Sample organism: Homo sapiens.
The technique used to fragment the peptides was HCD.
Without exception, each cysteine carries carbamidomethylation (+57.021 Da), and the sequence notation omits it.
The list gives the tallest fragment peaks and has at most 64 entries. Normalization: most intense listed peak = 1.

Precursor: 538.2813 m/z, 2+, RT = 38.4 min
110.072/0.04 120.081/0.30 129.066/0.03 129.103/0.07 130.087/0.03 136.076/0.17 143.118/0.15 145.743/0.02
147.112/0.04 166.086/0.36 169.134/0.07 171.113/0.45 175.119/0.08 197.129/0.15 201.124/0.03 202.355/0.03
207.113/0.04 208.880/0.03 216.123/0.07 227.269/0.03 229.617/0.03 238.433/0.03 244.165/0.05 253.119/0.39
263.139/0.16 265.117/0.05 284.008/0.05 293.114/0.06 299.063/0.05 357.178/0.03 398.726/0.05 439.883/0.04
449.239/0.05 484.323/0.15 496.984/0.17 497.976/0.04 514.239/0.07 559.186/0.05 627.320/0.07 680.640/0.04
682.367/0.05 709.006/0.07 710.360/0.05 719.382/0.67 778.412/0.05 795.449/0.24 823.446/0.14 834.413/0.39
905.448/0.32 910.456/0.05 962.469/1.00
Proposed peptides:
1) LGADNRPVSF (firm, 99%)
Modifications: none
Chemical formula: C47H74N14O15
Mass error: +2.1 ppm
Source protein: THAP domain-containing protein 8 (THAP8, Q8NA92)
Residues: 17-26
Taxon: Homo sapiens
Order not shown by the fragments: N5-R6, P7-V8
What each peak is: Imm-F 120.08, internal GA 129.07, a2 143.12, y1 166.09, internal PV-CO 169.13, b2 171.11, internal PV 197.13, y2 253.12, b4 357.18, y4 449.24, b6 627.32, y6 719.38, a8 795.45, b8 823.45, y7 834.41, y8 905.45, y9 962.47